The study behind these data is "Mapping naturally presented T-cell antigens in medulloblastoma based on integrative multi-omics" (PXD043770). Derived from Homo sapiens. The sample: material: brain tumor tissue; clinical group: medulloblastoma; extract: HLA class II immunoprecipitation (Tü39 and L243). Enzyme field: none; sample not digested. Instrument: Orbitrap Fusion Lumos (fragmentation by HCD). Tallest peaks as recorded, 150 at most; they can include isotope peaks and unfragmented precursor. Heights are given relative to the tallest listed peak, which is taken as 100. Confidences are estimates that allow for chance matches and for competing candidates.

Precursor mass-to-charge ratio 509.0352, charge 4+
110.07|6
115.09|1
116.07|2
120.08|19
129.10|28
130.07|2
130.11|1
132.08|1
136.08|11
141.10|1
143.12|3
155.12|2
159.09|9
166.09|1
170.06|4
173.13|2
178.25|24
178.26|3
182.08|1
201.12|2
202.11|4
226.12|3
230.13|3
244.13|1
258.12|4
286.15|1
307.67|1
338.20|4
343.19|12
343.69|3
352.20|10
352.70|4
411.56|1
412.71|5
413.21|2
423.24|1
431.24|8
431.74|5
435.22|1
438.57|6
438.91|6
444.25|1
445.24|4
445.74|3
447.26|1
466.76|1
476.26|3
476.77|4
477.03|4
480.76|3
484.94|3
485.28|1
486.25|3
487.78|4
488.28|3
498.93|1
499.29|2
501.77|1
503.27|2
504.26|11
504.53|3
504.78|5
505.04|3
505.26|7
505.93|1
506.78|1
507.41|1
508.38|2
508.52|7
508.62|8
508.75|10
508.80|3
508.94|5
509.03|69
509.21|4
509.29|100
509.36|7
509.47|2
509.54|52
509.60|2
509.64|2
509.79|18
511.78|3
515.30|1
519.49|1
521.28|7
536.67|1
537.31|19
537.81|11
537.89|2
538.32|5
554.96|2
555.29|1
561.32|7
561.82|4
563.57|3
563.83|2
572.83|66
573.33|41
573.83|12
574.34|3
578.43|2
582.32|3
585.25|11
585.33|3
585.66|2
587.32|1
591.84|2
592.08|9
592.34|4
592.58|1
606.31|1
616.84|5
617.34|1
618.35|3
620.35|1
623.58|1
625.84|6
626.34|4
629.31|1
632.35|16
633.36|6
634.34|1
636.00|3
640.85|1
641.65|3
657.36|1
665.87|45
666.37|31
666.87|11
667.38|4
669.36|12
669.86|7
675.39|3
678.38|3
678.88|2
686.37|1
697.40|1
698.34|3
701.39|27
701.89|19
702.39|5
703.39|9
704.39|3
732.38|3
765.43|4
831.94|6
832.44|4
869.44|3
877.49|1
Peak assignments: 116.07 -> y(1) +P; 487.78 -> y(8)^2; 537.31 -> y(9)^2 +V; 572.83 -> y(10)^2 +A; 665.87 -> y(11)^2 +W; 444.25 -> y(11)^3; 701.39 -> y(12)^2 +A; 765.43 -> y(13)^2 +K; 476.77 -> y(16)^4 +RAF; 286.15 -> b(2) +ER; 504.26 -> b(4) +AF; 632.35 -> b(5) +K; 703.39 -> b(6) +A; 352.20 -> b(6)^2; 445.24 -> b(7)^2 +W; 480.76 -> b(8)^2 +A; 563.83 -> y(10)-H2O^2; 657.36 -> y(11)-NH3^2; 486.25 -> b(4)-H2O; 307.67 -> b(5)-H2O^2; 343.19 -> b(6)-H2O^2; 521.28 -> b(9)-H2O^2; 877.49 -> b(15)-NH3^2; 476.26 -> a(4); 675.39 -> a(6); 504.53 -> p-H2O^4; 504.78 -> p-NH3^4; 509.03 -> p^4; 678.38 -> p^3; 173.13 -> int(LS-CO); 201.12 -> int(LS); 230.13 -> int(AW-CO); 258.12 -> int(AW); 120.08 -> immonium F; 159.09 -> immonium W; 343.69 -> b(6)-H2O^2 iso1; 352.70 -> b(6)^2 iso1; 445.74 -> b(7)^2 iso1; 488.28 -> y(8)^2 iso1; 505.04 -> p-NH3^4 iso1; 509.29 -> p^4 iso1; 509.54 -> p^4 iso2; 509.79 -> p^4 iso3; 537.81 -> y(9)^2 iso1; 538.32 -> y(9)^2 iso2; 573.33 -> y(10)^2 iso1; 573.83 -> y(10)^2 iso2; 574.34 -> y(10)^2 iso3; 633.36 -> b(5) iso1; 666.37 -> y(11)^2 iso1; 666.87 -> y(11)^2 iso2; 667.38 -> y(11)^2 iso3; 701.89 -> y(12)^2 iso1; 702.39 -> y(12)^2 iso2; 704.39 -> b(6) iso1
Call: ERAFKAWAVARLSQRFP (confidence 99%)
Modifications: none
Elemental formula: C94H145N29O22
Precursor mass error: -0.1 ppm
Matched intensity: 67%
Bond coverage: 9 of 16
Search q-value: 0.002
Species: Homo sapiens
Neutral mass: 2032.112 Da
Residues the ladder does not order: A3-F4, A10-F16